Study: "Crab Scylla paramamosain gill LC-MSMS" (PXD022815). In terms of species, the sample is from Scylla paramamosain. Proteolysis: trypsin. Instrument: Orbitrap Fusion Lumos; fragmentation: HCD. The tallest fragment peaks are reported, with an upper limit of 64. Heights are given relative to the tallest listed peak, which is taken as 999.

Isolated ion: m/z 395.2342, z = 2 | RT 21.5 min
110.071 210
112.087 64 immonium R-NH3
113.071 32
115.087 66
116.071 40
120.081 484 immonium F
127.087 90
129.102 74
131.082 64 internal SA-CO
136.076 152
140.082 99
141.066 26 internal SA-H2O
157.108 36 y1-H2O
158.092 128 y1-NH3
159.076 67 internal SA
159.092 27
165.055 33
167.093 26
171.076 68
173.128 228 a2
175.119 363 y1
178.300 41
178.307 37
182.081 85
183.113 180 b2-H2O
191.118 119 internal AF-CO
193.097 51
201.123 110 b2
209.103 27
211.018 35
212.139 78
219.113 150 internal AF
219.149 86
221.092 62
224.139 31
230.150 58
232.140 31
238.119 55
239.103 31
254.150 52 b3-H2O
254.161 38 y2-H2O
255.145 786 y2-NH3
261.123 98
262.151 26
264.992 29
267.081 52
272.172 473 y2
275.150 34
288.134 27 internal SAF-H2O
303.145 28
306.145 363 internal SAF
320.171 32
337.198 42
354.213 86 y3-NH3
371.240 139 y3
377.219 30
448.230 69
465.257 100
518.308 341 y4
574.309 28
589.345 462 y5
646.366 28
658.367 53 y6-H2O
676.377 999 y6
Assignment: ISAFVPR
Certainty: very strong
PTMs: none
Chemical formula: C37H60N10O9
Calculated monoisotopic mass: 788.4545 Da
Error: -0.8 ppm
From protein: Small ribosomal subunit protein uS12 (O3P69_017525, D2DT26)
Protein's organism: Scylla paramamosain
Measured neutral mass: 788.454 Da